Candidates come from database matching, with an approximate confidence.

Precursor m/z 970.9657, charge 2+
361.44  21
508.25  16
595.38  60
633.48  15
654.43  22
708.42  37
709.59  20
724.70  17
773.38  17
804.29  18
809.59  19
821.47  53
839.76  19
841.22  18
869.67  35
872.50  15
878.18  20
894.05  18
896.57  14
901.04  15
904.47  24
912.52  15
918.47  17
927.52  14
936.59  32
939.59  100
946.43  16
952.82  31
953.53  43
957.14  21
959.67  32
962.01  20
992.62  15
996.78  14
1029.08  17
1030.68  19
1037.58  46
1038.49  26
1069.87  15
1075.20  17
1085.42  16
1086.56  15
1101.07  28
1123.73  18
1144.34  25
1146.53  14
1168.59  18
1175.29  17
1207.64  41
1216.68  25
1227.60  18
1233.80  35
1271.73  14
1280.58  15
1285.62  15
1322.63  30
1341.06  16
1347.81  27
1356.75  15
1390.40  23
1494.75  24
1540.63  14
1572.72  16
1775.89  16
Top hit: LADFN[+0.9840]GDGLTDILSFEGR, 95%
PTMs: deamidation on N5
Error: +0.3 ppm
Share of listed intensity explained: 35%
Backbone bonds with an ion: 9 of 17
Precursor neutral mass: 1939.917 Da
Peak annotations: y4 (508.25), y5 (595.38), y6 (708.42), y7 (821.47), y8 (936.59), y9 (1037.58), y11 (1207.64), y12 (1322.63), y14 (1494.75), b9 (904.47), b12 (1233.80), y8-H2O (918.47), b8-H2O (773.38), b12-NH3 (1216.68), precursor-H2O²⁺ (962.01), y6 M+1 (709.59), y9 M+1 (1038.49)

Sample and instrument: Species listed for the study: Bathymodiolus thermophilus and Bathymodiolus azoricus. Recorded for this sample: material: gill tissue. The peptides result from digestion with trypsin. MS2 resolution: low (0.5 m/z tolerance).